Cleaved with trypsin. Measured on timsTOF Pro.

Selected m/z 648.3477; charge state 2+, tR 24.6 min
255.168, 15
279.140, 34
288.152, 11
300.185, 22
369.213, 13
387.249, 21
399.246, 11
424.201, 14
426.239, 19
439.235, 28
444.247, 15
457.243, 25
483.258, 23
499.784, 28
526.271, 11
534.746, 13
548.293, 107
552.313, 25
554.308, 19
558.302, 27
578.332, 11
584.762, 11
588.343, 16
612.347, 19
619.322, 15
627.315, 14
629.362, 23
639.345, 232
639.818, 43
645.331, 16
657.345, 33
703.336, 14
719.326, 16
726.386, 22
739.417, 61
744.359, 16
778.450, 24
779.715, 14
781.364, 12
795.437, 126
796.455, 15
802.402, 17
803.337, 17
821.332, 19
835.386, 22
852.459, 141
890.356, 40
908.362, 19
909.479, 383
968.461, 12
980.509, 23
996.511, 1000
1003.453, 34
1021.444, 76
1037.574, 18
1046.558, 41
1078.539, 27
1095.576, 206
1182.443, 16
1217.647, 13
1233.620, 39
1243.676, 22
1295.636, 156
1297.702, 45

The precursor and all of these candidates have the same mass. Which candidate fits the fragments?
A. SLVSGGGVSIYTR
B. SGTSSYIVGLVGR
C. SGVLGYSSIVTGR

Result: A, SLVSGGGVSIYTR.

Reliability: very high
Ion assignments:
439.235,y3 +YTR
552.313,y4 +I
639.345,y5 +S
795.437,y7 +GV
852.459,y8 +G
909.479,y9 +G
996.511,y10 +S
1095.576,y11 +V
548.293,y11++
444.247,b5
369.213,b4-H2O
426.239,b5-H2O
483.258,b6-H2O
726.386,b9-H2O